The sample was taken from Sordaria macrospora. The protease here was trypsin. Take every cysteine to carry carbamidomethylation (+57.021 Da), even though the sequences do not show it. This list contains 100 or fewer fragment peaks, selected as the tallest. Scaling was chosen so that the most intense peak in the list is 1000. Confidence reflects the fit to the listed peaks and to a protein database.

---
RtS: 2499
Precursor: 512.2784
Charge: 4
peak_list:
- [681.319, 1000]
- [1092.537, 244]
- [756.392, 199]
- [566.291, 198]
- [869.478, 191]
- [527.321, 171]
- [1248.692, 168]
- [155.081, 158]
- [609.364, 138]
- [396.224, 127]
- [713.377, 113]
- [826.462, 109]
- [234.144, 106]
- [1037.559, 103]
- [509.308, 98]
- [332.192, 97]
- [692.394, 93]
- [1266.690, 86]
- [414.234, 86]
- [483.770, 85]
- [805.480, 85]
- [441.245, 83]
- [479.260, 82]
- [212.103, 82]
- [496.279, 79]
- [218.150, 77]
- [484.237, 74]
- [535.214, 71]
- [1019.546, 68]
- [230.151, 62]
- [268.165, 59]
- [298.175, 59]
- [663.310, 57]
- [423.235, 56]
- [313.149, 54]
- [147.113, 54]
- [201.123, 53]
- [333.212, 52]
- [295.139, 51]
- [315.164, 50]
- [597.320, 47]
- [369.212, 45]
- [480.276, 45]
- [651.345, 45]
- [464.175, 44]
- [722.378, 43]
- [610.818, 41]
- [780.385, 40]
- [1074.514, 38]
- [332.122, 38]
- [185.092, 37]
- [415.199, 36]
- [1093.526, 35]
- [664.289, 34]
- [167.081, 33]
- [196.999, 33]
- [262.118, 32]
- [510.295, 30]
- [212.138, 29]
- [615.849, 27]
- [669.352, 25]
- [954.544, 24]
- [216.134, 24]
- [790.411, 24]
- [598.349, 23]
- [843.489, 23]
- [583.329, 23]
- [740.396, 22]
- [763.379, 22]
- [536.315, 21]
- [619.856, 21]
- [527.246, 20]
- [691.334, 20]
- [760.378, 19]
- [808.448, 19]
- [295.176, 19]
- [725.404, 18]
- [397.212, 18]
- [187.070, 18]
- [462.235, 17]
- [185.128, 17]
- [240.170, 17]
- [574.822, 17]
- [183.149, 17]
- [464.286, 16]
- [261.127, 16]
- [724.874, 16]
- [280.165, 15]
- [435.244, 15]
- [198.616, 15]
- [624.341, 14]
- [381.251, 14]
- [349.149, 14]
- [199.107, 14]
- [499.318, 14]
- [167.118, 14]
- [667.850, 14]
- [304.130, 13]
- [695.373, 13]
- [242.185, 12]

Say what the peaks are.
y1 (147.113), y2 (218.150), y3 (332.192), y4 (479.260), y5 (566.291), y6 (681.319), y7 (780.385), y10 (1092.537), y11(2+) (610.818), y13(2+) (724.874), y14(2+) (760.378), b2 (230.151), b4 (414.234), b5 (527.321), b6 (598.349), b7 (713.377), b8 (826.462), b9 (954.544), b11(2+) (583.329), b12 (1266.690), y2-NH3 (201.123), y3-NH3 (315.164), y4-NH3 (462.235), y6-H2O (663.310), y6-NH3 (664.289), y10-H2O (1074.514), b2-H2O (212.138), b4-H2O (396.224), b4-NH3 (397.212), b4-H2O(2+) (198.616), b4-NH3(2+) (199.107), b5-H2O (509.308), b5-NH3 (510.295), b7-H2O (695.373), b8-H2O (808.448), b11-NH3(2+) (574.822), b12-H2O (1248.692), internal PS-H2O (167.081), internal PS (185.092), internal LA (185.128), internal AD (187.070), internal PN (212.103), internal IK (242.185), internal FN (262.118), internal PSL-H2O (280.165), internal PNT-H2O (295.139), internal PSL (298.175), internal PNT (313.149), internal SFN (349.149), internal PSLA (369.212), internal KPNT (441.245), internal DSFN (464.175), internal PSLAD (484.237), internal PNTVD (527.246), internal PSLADI (597.320)

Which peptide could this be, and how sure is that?
KTPSLADIKPNTVDSFNAK
Conf.: confident, 99%
Other candidates: none
Apparently also in the isolation window: GPLM(ox)LYVSK, 2+, precursor 512.28. Ions: b2 (155.081), y2 (234.144), b3 (268.165), y3 (333.212), b4 (415.199), y5 (609.364), y6 (756.392), b7 (790.411), y7 (869.478)